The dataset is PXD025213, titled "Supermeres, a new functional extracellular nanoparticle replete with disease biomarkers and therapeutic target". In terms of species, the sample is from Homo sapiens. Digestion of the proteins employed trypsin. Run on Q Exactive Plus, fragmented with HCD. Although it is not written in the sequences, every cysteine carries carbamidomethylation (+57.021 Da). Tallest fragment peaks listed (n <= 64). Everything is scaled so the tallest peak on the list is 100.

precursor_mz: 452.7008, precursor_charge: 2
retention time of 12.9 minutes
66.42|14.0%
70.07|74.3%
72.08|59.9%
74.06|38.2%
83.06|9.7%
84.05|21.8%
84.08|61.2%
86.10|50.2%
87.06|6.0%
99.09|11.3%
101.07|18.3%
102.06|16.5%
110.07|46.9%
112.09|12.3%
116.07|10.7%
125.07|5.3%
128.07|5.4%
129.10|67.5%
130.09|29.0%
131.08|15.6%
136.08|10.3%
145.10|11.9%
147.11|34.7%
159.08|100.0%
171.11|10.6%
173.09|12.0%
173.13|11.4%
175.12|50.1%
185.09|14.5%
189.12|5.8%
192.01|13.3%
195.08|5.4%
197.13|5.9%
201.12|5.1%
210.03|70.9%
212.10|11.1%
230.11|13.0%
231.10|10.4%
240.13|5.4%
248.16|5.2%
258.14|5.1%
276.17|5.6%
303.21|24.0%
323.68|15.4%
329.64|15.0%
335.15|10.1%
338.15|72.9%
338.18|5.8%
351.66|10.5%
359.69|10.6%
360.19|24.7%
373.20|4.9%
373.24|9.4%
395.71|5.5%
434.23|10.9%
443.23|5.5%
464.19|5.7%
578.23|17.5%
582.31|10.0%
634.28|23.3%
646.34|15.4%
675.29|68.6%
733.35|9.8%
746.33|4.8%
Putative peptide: TGAPNECR
Assignment confidence: confident
Formula: C34H57N13O14S
Calculated mass: 903.3869 Da
Precursor error: +0.2 ppm
Matched intensity: 40%
Measured neutral mass: 903.387 Da
Order not fixed by the main ion series: T1-G2
Assignments: {"Imm-P": 70.07, "a1": 74.06, "Imm-E-H2O": 84.05, "Imm-N": 87.06, "Imm-E": 102.06, "Imm-R-NH3": 112.09, "a2": 131.08, "b2": 159.08, "y1": 175.12, "b3-H2O": 212.10, "b3": 230.11, "y5-NH3^2+": 329.64, "y2": 335.15, "y5^2+": 338.15, "y3": 464.19, "y4": 578.23, "y5": 675.29, "y6": 746.33}